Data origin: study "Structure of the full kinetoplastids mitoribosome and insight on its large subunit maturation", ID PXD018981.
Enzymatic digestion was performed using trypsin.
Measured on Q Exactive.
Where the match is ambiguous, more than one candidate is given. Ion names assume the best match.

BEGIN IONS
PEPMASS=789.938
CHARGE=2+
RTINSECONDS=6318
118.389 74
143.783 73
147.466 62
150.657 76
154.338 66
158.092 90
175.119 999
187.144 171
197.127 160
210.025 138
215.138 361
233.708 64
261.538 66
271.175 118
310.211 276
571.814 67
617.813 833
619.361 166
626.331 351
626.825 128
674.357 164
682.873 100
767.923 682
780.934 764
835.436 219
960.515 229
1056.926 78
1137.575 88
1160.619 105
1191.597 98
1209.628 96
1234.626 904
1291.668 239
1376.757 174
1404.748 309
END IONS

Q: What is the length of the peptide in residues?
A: 13 amino acid residues.

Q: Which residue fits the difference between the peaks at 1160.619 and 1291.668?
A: Between the peaks lies a gap of 131.049, matching methionine (M), for which the residue mass is 131.040.

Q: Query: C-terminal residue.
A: Residue: arginine (R).

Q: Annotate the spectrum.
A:
- 175.119: y(1)+ +R
- 619.361: y(5)+
- 835.436: y(7)+ +SE
- 626.331: y(10)++ +PYR
- 682.873: y(11)++ +I
- 215.138: b(2)+ +LT
- 960.515: b(8)+
- 1160.619: b(10)+ +VT
- 1291.668: b(11)+ +M
- 1404.748: b(12)+ +L
- 158.092: y(1)-NH3+
- 271.175: y(2)-NH3+
- 1137.575: y(9)-NH3+
- 1234.626: y(10)-NH3+
- 617.813: y(10)-NH3++
- 674.357: y(11)-NH3++
- 197.127: b(2)-H2O+
- 310.211: b(3)-H2O+
- 571.814: b(10)-H2O++
- 187.144: a(2)+
- 1376.757: a(12)+
- 780.934: p-H2O++

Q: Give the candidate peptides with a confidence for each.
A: LTIPYRSEVTMLR, firm, 99%

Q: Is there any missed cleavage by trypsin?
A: 1, located after R6.

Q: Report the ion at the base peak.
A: At m/z 175.119 the ion is y(1)+, which denotes the last residue (R), charge 1+.

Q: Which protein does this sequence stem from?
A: Uncharacterized protein (C3747_64g100, A0A2V2WQN9, Trypanosoma cruzi), residues 26 to 38 (other genes whose proteins hold it: 2).